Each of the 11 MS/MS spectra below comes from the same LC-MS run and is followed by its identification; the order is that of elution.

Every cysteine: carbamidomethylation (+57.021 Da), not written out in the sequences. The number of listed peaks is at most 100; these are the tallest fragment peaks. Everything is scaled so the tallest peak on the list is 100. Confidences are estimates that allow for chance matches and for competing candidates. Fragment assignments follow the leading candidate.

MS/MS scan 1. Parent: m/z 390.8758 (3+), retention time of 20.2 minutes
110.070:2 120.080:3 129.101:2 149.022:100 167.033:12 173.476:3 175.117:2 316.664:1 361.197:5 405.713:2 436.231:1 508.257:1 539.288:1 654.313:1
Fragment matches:
  175.117 y_1
  361.197 y_2
  316.664 y_4(2+)
  539.288 b_5
  405.713 b_7(2+)
Likeliest peptide: RPVADRDWR
Reliability: 0.90

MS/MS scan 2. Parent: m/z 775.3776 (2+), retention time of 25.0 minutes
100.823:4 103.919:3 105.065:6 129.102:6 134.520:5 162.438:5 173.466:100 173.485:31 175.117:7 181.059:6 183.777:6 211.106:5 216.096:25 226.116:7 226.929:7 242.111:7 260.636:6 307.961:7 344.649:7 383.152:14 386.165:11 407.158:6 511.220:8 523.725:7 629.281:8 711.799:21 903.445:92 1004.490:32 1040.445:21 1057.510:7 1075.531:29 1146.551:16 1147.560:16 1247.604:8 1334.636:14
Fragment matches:
  175.117 y_1
  903.445 y_9
  1004.490 y_10
  1075.531 y_11
  1247.604 y_13
  1334.636 y_14
  216.096 b_2
  1057.510 y_11-18
  386.165 b_4-18
  629.281 b_7-18
Likeliest peptide: SQSTAATPSSTSAPTR
Reliability: 0.90

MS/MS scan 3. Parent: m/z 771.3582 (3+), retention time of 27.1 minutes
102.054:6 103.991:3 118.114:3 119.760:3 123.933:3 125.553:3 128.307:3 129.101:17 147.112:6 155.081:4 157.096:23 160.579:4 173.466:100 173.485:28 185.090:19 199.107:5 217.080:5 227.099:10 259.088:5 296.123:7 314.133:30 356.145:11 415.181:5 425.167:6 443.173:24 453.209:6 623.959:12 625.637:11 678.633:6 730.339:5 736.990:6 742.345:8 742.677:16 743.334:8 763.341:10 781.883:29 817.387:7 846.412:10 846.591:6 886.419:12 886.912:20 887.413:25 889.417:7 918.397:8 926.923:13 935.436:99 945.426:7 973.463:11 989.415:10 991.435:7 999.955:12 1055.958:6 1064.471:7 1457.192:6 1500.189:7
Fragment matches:
  147.112 y_1
  886.419 y_7
  886.912 y_16(2+)
  935.436 y_17(2+)
  999.955 y_18(2+)
  1064.471 y_19(2+)
  185.090 b_2
  314.133 b_3
  443.173 b_4
  129.101 y_1-18
  926.923 y_17-17(2+)
  991.435 y_18-17(2+)
  1055.958 y_19-17(2+)
  296.123 b_3-18
  425.167 b_4-18
  157.096 a_2
  415.181 a_4
  199.107 PE-28 internal
  217.080 ES internal
  227.099 PE internal
  259.088 EE internal
  356.145 PEE internal
  102.054 imm(E)
  887.413 y_16(2+) isotope
Likeliest peptide: SPEEPPAAESSEKSPEQEQQK
Reliability: 0.90

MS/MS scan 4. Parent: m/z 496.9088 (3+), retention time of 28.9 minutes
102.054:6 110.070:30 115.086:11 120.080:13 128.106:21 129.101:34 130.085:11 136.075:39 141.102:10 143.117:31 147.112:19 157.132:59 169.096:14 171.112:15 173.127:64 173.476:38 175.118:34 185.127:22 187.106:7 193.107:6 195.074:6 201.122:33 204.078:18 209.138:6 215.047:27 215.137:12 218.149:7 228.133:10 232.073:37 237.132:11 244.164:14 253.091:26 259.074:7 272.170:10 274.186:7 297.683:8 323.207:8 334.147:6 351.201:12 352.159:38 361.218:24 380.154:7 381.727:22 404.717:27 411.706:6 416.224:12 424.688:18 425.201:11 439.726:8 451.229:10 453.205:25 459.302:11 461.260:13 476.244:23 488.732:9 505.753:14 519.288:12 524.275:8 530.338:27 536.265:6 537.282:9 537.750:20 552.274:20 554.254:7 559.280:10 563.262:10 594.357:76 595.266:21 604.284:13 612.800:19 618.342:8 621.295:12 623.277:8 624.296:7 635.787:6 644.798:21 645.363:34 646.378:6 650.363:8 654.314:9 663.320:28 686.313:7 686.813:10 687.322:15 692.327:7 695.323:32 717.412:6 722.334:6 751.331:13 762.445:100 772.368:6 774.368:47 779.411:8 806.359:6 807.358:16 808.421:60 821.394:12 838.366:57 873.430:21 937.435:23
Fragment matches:
  175.118 y_1
  274.186 y_2
  361.218 y_3
  476.244 y_4
  623.277 y_5
  751.331 y_6
  838.366 y_7
  937.435 y_8
  537.750 y_9(2+)
  595.266 y_10(2+)
  644.798 y_11(2+)
  695.323 y_12(2+)
  201.122 b_2
  552.274 b_5
  559.280 y_5-64
  774.368 y_7-64
  505.753 y_9-64(2+)
  563.262 y_10-64(2+)
  612.800 y_11-64(2+)
  635.787 y_11-18(2+)
  663.320 y_12-64(2+)
  686.313 y_12-18(2+)
  686.813 y_12-17(2+)
  173.127 a_2
  352.159 VDH internal
  451.229 VDHV internal
  453.205 TVDH internal
  110.070 imm(H)
Likeliest peptide: VTVDHVSQM(+15.99)DSVR
Reliability: 0.99

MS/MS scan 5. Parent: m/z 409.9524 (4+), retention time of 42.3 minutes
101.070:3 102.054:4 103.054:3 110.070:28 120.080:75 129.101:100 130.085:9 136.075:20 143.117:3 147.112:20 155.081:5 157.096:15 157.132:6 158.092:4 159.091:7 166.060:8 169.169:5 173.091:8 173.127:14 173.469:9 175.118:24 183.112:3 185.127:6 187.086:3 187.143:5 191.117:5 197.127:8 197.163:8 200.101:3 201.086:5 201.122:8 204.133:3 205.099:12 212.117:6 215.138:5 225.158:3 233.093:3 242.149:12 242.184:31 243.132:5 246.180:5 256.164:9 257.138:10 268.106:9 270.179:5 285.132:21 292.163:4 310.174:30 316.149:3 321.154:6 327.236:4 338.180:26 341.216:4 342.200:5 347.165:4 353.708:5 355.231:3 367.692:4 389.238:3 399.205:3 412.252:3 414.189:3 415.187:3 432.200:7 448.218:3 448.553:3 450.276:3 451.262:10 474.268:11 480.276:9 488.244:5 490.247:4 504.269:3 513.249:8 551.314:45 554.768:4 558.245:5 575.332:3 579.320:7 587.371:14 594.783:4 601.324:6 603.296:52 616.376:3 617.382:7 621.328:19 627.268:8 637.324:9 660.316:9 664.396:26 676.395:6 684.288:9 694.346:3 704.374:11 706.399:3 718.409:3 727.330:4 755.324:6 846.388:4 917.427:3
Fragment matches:
  175.118 y_1
  338.180 y_2
  451.262 y_3
  579.320 y_5
  694.346 y_6
  490.247 y_8(2+)
  554.768 y_9(2+)
  603.296 y_10(2+)
  448.218 y_11(3+)
  432.200 b_3
  558.245 b_9(2+)
  158.092 y_1-17
  321.154 y_2-17
  594.783 y_10-17(2+)
  414.189 b_3-18
  242.149 GAL internal
  415.187 ERE internal
  627.268 PERED internal
  684.288 PEREDG internal
  102.054 imm(E)
  110.070 imm(H)
  120.080 imm(F)
  136.075 imm(Y)
  448.553 y_11(3+) isotope
Likeliest peptide: FFHPEREDGALYR
Reliability: 0.99

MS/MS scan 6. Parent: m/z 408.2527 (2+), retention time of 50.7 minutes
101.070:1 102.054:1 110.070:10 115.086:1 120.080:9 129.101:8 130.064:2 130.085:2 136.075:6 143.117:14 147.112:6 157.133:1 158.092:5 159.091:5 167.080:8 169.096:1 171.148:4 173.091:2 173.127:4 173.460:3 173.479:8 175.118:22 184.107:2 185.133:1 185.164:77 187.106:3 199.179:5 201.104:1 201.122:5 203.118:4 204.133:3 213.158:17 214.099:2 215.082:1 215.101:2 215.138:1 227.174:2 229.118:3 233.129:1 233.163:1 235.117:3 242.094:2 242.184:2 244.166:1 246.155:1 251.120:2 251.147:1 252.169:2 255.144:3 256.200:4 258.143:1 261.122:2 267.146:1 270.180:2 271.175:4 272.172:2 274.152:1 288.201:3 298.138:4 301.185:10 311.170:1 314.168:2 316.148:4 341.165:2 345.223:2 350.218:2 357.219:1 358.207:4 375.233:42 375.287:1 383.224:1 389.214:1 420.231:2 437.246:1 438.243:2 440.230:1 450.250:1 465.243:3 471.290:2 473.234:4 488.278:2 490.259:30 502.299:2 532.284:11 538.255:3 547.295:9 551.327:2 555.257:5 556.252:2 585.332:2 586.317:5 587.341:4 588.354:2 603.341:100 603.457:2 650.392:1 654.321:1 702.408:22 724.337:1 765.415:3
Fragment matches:
  175.118 y_1
  288.201 y_2
  375.233 y_3
  490.259 y_4
  603.341 y_5
  702.408 y_6
  213.158 b_2
  158.092 y_1-17
  271.175 y_2-17
  357.219 y_3-18
  358.207 y_3-17
  473.234 y_4-17
  585.332 y_5-18
  586.317 y_5-17
  185.164 a_2
  173.127 SI-28 internal
  201.122 SI internal
  229.118 ID internal
  298.138 IDS-18 internal
  316.148 IDS internal
Likeliest peptide: LVIDSIR
Reliability: 0.98
Looks chimeric with: QMVVDVLHPGK, charge 3, m/z 408.23; its peaks: y_1 147.112, y_2 204.133, y_3 301.185, y_4 438.243, y_5 551.327, y_6 650.392

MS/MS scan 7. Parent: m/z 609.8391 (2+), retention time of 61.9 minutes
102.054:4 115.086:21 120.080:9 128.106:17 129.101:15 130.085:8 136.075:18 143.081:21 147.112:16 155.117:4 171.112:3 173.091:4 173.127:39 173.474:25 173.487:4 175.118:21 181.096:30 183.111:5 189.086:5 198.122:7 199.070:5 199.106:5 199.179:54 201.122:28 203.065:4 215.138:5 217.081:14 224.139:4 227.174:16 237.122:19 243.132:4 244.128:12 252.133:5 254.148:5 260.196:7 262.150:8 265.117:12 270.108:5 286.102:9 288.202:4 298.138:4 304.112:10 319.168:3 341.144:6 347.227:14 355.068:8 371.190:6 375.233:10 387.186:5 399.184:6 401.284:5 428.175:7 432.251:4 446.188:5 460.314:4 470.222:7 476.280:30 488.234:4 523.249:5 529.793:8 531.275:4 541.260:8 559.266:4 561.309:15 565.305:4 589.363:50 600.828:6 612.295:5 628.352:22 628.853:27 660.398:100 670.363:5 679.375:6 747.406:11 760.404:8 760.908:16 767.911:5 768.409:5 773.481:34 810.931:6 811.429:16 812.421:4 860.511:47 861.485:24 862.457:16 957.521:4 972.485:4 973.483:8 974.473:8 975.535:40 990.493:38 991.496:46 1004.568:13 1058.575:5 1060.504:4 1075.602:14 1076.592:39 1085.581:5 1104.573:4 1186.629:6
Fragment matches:
  175.118 y_1
  262.150 y_2
  375.233 y_3
  476.280 y_4
  589.363 y_5
  660.398 y_6
  773.481 y_7
  860.511 y_8
  975.535 y_9
  1076.592 y_10
  143.081 b_2
  244.128 b_3
  446.188 b_5
  559.266 b_6
  957.521 b_10
  1058.575 y_10-18
  529.793 y_10-18(2+)
  565.305 y_11-18(2+)
  341.144 b_4-18
  428.175 b_5-18
  541.260 b_6-18
  612.295 b_7-18
  115.086 a_2
  531.275 a_6
  600.828 p-18(2+)
  286.102 TDS-18 internal
  304.112 TDS internal
  387.186 DSLA internal
Likeliest peptide: AATDSLALTLSR
Reliability: 0.99

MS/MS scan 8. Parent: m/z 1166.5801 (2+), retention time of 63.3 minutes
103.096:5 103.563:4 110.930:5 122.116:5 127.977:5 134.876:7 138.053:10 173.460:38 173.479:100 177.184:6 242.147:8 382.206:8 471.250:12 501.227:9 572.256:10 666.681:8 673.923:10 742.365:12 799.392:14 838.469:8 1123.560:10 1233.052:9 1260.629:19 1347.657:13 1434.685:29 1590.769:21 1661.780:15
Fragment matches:
  1260.629 y_12
  1347.657 y_13
  1434.685 y_14
  1590.769 y_16
  1661.780 y_17
  242.147 b_3
  471.250 b_6
  742.365 b_9
  799.392 b_10
  382.206 b_5-18
Likeliest peptide: AAVASAAEAGVSSPTADESESALLK
Reliability: 0.90

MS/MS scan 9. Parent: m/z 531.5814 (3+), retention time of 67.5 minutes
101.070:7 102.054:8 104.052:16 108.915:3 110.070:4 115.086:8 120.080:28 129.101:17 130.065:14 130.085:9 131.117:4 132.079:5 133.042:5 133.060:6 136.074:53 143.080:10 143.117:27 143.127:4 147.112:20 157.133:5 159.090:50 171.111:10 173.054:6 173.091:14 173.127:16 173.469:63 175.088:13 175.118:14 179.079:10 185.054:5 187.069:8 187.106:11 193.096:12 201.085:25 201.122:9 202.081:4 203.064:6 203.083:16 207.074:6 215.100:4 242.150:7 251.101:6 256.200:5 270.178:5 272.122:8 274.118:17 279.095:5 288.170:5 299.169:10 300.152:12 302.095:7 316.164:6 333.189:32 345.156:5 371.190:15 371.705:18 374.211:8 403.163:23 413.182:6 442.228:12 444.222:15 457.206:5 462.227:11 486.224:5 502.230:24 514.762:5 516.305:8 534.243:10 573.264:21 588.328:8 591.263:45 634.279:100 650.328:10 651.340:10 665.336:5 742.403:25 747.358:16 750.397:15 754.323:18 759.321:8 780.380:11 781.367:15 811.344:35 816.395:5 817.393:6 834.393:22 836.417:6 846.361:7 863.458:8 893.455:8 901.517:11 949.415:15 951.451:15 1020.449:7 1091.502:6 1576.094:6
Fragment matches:
  147.112 y_1
  333.189 y_2
  462.227 y_3
  634.279 y_5
  747.358 y_6
  834.393 y_7
  949.415 y_8
  1020.449 y_9
  1091.502 y_10
  203.083 b_2
  274.118 b_3
  403.163 b_4
  502.230 b_5
  573.264 b_6
  759.321 b_8
  846.361 b_9
  129.101 y_1-18
  130.085 y_1-17
  316.164 y_2-17
  444.222 y_3-18
  816.395 y_7-18
  175.088 a_2
  272.122 AAE internal
  300.152 AEV internal
  302.095 GDE internal
  371.190 AAEV internal
  102.054 imm(E)
  104.052 imm(M)
  159.090 imm(W)
Likeliest peptide: MAAEVAADSLGDEWK
Reliability: 0.99
Looks chimeric with: LQGIVSWGYGCAQR, charge 3, m/z 532.27; its peaks: y_1 175.118, b_3 299.169, y_3 374.211, y_4 534.243, y_5 591.263, y_6 754.323, y_7 811.344

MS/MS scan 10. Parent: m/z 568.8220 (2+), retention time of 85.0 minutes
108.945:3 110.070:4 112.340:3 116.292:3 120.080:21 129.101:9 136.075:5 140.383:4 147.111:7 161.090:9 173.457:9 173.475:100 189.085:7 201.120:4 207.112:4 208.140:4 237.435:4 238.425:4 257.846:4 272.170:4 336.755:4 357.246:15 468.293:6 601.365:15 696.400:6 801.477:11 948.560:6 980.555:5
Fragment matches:
  147.111 y_1
  357.246 y_3
  601.365 y_5
  801.477 y_7
  189.085 b_2
  129.101 y_1-18
  161.090 a_2
  120.080 imm(F)
Likeliest peptide: TSFSLPFPLK
Reliability: 0.99

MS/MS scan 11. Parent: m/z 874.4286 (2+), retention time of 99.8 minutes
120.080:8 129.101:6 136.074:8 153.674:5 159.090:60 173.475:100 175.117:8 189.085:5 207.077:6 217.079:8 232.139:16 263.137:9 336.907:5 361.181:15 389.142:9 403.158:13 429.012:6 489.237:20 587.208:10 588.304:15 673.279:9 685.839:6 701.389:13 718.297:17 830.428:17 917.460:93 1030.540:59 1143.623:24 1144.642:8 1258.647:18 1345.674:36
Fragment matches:
  175.117 y_1
  232.139 y_2
  361.181 y_3
  489.237 y_4
  588.304 y_5
  701.389 y_6
  830.428 y_7
  917.460 y_8
  1030.540 y_9
  1143.623 y_10
  1258.647 y_11
  1345.674 y_12
  217.079 b_2
  403.158 b_3
  718.297 b_6
  587.208 b_5-18
  189.085 a_2
  389.142 WSD internal
  159.090 imm(W)
Likeliest peptide: SEWSDLLSELVQEGR
Reliability: 0.99

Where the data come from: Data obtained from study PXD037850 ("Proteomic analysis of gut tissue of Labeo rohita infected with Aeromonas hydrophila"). Species sampled: Labeo rohita. Conditions of this sample: material: intestine tissue; treatment: vehicle (PBS injection); time: 48 hours post infection. The protein sample was treated with trypsin for digestion. How were the spectra acquired? On Orbitrap Fusion, using HCD.